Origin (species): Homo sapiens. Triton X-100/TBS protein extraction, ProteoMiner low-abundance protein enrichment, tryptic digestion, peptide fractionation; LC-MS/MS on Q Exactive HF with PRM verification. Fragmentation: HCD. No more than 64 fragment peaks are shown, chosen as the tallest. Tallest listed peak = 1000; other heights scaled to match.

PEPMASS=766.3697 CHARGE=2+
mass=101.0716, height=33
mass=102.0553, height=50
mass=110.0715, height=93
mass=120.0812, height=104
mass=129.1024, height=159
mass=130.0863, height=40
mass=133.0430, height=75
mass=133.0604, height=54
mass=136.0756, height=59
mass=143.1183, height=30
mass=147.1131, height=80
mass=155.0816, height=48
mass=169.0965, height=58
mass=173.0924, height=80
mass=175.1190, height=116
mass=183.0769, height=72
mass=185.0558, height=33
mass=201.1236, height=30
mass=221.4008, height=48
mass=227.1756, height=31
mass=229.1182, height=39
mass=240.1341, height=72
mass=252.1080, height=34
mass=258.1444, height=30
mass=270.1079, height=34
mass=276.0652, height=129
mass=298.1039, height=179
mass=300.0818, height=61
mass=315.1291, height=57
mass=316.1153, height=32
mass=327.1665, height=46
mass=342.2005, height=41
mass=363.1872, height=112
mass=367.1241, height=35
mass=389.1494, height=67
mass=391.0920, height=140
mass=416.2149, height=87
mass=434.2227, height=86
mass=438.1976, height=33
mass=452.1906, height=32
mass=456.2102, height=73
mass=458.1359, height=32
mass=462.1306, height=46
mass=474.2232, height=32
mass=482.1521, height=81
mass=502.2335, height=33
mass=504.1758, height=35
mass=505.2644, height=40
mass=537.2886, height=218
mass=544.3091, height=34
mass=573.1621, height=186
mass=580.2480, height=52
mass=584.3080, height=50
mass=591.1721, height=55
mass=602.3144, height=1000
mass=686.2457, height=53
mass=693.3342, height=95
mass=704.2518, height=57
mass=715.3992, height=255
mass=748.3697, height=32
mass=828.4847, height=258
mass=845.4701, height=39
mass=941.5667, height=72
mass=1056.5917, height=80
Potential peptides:
1. EADC[Carbamidomethyl]DILIPAASEK (99%)
Formula: C64H106N16O25S
Mass error: +0.8 ppm
Source protein: Glutamate dehydrogenase 1, mitochondrial (GLUD1, P00367)
Measured neutral mass: 1530.725 Da
Annotation: a1 102.0553, y1-H2O 129.1024, y1-NH3 130.0863, Imm-C(cam) 133.0430, y1 147.1131, int. PA 169.0965, a2 173.0924, b2-H2O 183.0769, int. DI-CO 201.1236, int. IL 227.1756, int. DI 229.1182, int. PAA 240.1341, y2-H2O 258.1444, int. DC[Carbamidomethyl] 276.0652, b3-H2O 298.1039, b3 316.1153, int. PAAS 327.1665, int. DIL 342.2005, y3 363.1872, int. C[Carbamidomethyl]DI 389.1494, int. DC[Carbamidomethyl]D 391.0920, y4-H2O 416.2149, y4 434.2227, int. PAASE 456.2102, b4-H2O 458.1359, int. ADC[Carbamidomethyl]D 462.1306, int. C[Carbamidomethyl]DIL 502.2335, int. DC[Carbamidomethyl]DI 504.1758, y5 505.2644, b5-H2O 573.1621, y6-H2O 584.3080, b5 591.1721, y6 602.3144, b6-H2O 686.2457, y13-NH3^2+ 693.3342, b6 704.2518, y7 715.3992, y8 828.4847, y9 941.5667, y10 1056.5917